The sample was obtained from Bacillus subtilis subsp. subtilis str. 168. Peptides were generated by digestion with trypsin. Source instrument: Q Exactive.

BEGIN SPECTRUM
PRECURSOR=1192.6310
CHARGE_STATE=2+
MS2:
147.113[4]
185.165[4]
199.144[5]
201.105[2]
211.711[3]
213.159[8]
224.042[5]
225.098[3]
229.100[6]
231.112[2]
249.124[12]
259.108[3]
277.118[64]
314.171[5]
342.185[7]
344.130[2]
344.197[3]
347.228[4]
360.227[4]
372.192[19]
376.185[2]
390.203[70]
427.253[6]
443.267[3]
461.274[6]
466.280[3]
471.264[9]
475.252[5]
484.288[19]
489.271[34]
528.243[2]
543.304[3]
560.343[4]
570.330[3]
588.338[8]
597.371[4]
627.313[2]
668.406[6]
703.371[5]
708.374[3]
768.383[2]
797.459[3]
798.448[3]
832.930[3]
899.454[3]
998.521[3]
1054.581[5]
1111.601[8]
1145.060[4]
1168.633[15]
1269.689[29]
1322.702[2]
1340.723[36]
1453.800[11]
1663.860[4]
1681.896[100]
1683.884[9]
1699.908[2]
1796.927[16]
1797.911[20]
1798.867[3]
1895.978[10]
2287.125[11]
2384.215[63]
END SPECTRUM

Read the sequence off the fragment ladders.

Taking the precursor at m/z 1192.6310 with its charge of 2+, we get a neutral mass of 2383.247 Da.

Beginning at water plus a proton (19.018), read the y ions from the C-terminus:
y1 147.113: +128.095 = K
y3 347.228: +200.115 = possibly L/I + S, or T + V (order not shown)
y4 484.288: +137.060 = H
y5 597.371: +113.083 = L/I
y6 668.406: +71.035 = A
y7 797.459: +129.053 = E
y? 1054.581: +257.122 = possibly A + W, or E + K (order not shown)
y? 1111.601: +57.020 = G
y? 1168.633: +57.032 = G
y? 1269.689: +101.056 = T
y? 1340.723: +71.034 = A
y? 1453.800: +113.077 = L/I
y? 1681.896: +228.096 = possibly D + L/I, or E + V, or M + P, or N + N (order not shown)
y? 1796.927: +115.031 = D
y? 1895.978: +99.051 = V
End of the y ladder to MH+: 488.28 = an unread stretch

Reading the b ions from the N-terminus, with a proton (1.007) as the start:
b2 277.118: +276.111 = possibly E + F (order not shown)
b3 390.203: +113.085 = L/I
b4 489.271: +99.068 = V
b5 588.338: +99.067 = V
b6 703.371: +115.033 = D

So far the sequence reads {276.111}LVVD{228.096}LATGG{257.122}EALH{200.115}K, with masses in place of the unread parts. L is written for L/I.

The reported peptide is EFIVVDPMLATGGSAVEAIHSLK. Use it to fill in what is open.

276.111: EF, 276.111 by calculation
228.096: PM, 228.093 by calculation
257.122: SAV, 257.138 by calculation
200.115: SL, 200.116 by calculation
Its calculated mass is 2383.246 Da, and the precursor gives 2383.247.

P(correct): 0.99
What each peak is: 147.113: y1, 185.165: internal-IV-CO, 199.144: internal-VV, 201.105: internal-PM-CO, 213.159: internal-IV, 225.098: internal-HS, 229.100: internal-PM, 249.124: a2, 259.108: b2-H2O, 277.118: b2, 314.171: internal-VVD, 342.185: internal-PML, 344.130: internal-DPM, 347.228: y3, 360.227: internal-FIV, 372.192: b3-H2O, 390.203: b3, 427.253: internal-IVVD, 461.274: a4, 466.280: y4-H2O, 471.264: b4-H2O, 484.288: y4, 489.271: b4, 560.343: a5, 570.330: b5-H2O, 588.338: b5, 597.371: y5, 668.406: y6, 703.371: b6, 797.459: y7, 832.930: y17-NH3²⁺, 1054.581: y10, 1111.601: y11, 1168.633: y12, 1269.689: y13, 1322.702: y14-H2O, 1340.723: y14, 1453.800: y15, 1663.860: y17-H2O, 1681.896: y17, 1796.927: y18, 1895.978: y19